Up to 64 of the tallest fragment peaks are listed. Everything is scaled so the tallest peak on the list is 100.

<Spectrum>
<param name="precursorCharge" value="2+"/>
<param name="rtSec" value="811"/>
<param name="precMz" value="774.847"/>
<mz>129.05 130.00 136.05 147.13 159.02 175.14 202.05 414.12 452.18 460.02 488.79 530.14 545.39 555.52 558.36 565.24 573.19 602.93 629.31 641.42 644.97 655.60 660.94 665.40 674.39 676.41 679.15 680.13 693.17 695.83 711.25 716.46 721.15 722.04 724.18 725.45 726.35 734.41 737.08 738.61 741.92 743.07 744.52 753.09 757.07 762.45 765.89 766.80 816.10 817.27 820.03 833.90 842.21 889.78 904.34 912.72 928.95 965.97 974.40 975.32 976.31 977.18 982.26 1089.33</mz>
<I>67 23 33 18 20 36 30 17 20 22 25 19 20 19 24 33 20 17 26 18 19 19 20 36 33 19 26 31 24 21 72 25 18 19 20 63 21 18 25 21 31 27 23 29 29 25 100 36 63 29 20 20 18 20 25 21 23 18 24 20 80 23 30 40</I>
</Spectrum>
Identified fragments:
175.14: y1
452.18: y3
565.24: y4
679.15: y5
816.10: y6
976.31: y7
488.79: y7^2
1089.33: y8
674.39: y10^2
202.05: b2
460.02: b4
573.19: b5
765.89: precursor-H2O^2
136.05: Imm-Y
817.27: y6+i
977.18: y7+i
Putative peptide: SNEELC(cam)HNLNYR (very high, 99%)
Modified residues: carbamidomethylation on C6
Monoisotopic mass: 1547.6787 Da
Explained intensity: 34%

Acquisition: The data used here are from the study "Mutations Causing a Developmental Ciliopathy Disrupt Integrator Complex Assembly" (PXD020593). The study's record names Drosophila melanogaster and Homo sapiens. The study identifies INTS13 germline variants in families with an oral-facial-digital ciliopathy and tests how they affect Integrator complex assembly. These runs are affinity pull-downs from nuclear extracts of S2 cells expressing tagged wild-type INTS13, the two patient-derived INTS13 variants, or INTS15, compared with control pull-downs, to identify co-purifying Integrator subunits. The protease used was trypsin. Tandem mass spectra were obtained on Orbitrap Fusion. Low-resolution MS/MS; allow 0.5 m/z on fragment masses.